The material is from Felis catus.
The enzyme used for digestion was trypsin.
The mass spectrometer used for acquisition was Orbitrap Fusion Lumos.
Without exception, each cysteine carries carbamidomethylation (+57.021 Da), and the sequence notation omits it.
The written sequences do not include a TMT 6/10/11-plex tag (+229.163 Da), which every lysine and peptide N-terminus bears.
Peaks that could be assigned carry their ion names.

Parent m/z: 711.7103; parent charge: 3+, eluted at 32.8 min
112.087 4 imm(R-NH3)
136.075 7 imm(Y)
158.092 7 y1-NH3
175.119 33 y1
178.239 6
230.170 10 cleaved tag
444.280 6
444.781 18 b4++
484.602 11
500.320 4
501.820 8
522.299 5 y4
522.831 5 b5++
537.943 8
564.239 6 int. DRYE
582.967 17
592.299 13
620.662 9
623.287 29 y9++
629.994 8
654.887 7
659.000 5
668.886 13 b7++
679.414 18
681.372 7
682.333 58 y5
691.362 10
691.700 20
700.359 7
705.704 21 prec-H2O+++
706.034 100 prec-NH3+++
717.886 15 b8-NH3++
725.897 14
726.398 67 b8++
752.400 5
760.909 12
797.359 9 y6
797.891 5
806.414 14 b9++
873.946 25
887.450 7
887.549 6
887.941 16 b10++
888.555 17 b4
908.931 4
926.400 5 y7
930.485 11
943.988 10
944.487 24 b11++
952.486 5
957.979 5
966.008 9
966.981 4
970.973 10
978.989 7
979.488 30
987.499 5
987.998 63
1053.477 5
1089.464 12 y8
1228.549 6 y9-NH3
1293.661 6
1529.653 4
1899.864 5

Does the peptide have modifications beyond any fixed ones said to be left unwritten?
No, there is none to report.

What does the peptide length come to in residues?
13 amino acid residues.

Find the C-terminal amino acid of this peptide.
Arginine, symbol R.

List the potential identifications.
KSVDRYEDCYLAR
Reliability: 0.99

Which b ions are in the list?
b4, b5, b7, b8, b9, b10 and b11.

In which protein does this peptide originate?
Serotransferrin (TF, A0ABI7XZV6), residues 257 to 269.

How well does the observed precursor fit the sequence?
The deviation from the calculated m/z of 711.7103 is 0.0 ppm.